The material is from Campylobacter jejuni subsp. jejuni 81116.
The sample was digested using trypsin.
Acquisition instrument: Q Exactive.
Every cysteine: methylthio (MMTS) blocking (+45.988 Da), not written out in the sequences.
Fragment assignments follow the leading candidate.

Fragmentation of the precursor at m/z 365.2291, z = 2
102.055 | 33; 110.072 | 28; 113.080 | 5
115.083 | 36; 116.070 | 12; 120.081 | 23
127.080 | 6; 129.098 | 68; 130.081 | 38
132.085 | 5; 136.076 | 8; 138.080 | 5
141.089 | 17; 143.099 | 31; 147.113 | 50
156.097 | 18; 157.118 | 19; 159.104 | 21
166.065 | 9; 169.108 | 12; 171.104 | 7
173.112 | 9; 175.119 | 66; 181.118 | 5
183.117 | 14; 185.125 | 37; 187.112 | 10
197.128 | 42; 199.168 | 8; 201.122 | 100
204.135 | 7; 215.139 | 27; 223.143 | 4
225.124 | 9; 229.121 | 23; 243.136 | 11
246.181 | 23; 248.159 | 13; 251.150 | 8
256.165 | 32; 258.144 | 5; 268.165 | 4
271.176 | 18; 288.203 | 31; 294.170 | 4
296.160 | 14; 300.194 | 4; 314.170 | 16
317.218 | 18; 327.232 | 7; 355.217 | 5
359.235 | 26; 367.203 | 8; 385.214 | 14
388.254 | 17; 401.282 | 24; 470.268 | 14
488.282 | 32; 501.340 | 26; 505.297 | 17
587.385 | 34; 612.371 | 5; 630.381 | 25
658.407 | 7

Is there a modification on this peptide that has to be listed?
None to report.

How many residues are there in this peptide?
It has 7 residues.

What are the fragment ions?
  147.113 y1 +K
  246.181 y2 +V
  317.218 y3 +A
  388.254 y4 +A
  501.340 y5 +L
  630.381 y6 +E
  300.194 y3-NH3
  612.371 y6-H2O
  201.122 a2
  256.165 int. LAA
  296.160 int. ELA-H2O
  314.170 int. ELA
  102.055 imm(E)

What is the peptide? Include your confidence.
VELAAVK (99%)

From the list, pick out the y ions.
y1, y2, y3, y4, y5 and y6.

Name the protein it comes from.
Adenylosuccinate lyase (E7N71_08020, A0A5T1DH80), residues 26 to 32 (not unique: other genes encoding it, 29).